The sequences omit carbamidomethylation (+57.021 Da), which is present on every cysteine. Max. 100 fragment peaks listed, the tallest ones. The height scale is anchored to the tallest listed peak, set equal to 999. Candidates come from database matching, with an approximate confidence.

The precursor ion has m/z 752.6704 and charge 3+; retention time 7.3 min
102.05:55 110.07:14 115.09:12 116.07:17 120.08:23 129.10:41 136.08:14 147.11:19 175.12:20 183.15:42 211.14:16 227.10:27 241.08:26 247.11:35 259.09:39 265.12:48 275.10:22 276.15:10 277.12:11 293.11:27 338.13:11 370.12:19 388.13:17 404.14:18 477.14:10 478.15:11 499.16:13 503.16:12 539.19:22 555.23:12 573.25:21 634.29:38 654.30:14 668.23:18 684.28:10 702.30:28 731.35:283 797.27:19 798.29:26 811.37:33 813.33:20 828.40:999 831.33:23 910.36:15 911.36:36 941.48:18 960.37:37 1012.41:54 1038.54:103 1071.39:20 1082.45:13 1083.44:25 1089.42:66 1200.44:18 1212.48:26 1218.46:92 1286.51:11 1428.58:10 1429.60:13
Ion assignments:
- imm. E, 102.05
- y1, 175.12
- int PL-28, 183.15
- int PL, 211.14
- int EP, 227.10
- int EE-18, 241.08
- int EE, 259.09
- int EEE-18, 370.12
- int EEE, 388.13
- int DEEE, 503.16
- b5, 573.25
- y5, 634.29
- b6-18, 684.28
- b6, 702.30
- y6, 731.35
- y7-17, 811.37
- b7-18, 813.33
- y7, 828.40
- b7, 831.33
- y8, 941.48
- b8, 960.37
- y9, 1038.54
- b9, 1089.42
- b10-18, 1200.44
- b10, 1218.46
Matches:
#1 AKDEEEEEEEPLPPCEAVR 99%
Modified residues: only the fixed ones | Elemental formula: C93H146N24O39S | Mass error: -0.3 ppm | Matched intensity: 75% | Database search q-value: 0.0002 | Neutral mass: 2254.989 Da | Residues whose order the peaks leave open: A1-E5, C15-V18

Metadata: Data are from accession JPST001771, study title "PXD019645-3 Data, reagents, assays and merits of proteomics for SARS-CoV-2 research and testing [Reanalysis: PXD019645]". The proteins had been digested by trypsin. Tandem mass spectra were obtained on Orbitrap Fusion Lumos.